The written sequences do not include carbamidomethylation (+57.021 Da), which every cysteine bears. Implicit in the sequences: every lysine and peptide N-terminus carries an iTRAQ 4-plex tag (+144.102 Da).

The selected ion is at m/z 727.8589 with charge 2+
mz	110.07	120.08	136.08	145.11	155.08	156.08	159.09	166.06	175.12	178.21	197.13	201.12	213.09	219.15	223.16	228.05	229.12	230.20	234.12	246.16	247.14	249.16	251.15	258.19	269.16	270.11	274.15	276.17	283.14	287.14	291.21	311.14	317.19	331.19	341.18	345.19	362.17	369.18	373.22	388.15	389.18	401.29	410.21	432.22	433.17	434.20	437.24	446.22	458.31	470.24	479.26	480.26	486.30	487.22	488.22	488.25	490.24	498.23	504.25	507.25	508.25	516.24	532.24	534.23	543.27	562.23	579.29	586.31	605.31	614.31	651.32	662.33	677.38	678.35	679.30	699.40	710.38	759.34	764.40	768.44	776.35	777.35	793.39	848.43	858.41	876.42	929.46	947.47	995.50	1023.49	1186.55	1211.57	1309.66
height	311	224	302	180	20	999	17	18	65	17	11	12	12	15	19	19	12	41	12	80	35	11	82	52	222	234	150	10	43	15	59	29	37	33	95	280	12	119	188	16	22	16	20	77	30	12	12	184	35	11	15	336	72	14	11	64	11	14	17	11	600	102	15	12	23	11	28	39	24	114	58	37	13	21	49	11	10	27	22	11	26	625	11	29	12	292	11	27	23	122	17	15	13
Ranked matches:
  EAYPGDVFYLH, probability 0.99
Mods: only the fixed ones; Elemental formula: C67[13C]3H95N14[15N]O19; Error: +2.3 ppm; Backbone bonds with an ion: 10 of 10; Species: Mus musculus; Observed mass: 1453.703 Da; Cleavage: one end was not made by the enzyme
Peaks accounted for: 156.08 [y(1)] | 269.16 [y(2)] | 432.22 [y(3)] | 579.29 [y(4)] | 678.35 [y(5)] | 793.39 [y(6)] | 947.47 [y(8)] | 274.15 [b(1)] | 345.19 [b(2)] | 508.25 [b(3)] | 605.31 [b(4)] | 662.33 [b(5)] | 777.35 [b(6)] | 876.42 [b(7)] | 1023.49 [b(8)] | 1186.55 [b(9)] | 251.15 [y(2)-H2O] | 929.46 [y(8)-H2O] | 490.24 [b(3)-H2O] | 759.34 [b(6)-H2O] | 858.41 [b(7)-H2O] | 246.16 [a(1)] | 317.19 [a(2)] | 480.26 [a(3)] | 848.43 [a(7)] | 995.50 [a(8)] | 155.08 [internal-PG] | 219.15 [internal-VF-CO] | 247.14 [internal-VF] | 270.11 [internal-PGD] | 283.14 [internal-FY-CO] | 311.14 [internal-FY] | 362.17 [internal-DVF] | 369.18 [internal-PGDV] | 389.18 [internal-AYPG] | 410.21 [internal-VFY] | 433.17 [internal-YPGD] | 516.24 [internal-PGDVF] | 110.07 [H immonium] | 120.08 [F immonium] | 136.08 [Y immonium] | 145.11 [cleaved tag]

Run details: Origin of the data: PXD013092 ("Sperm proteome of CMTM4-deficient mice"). Species sampled: Mus musculus. Sample conditions: material: sperm; itraq mix: Cmtm4 knockout and wild type. The enzyme used for digestion was trypsin. Instrument: Q Exactive.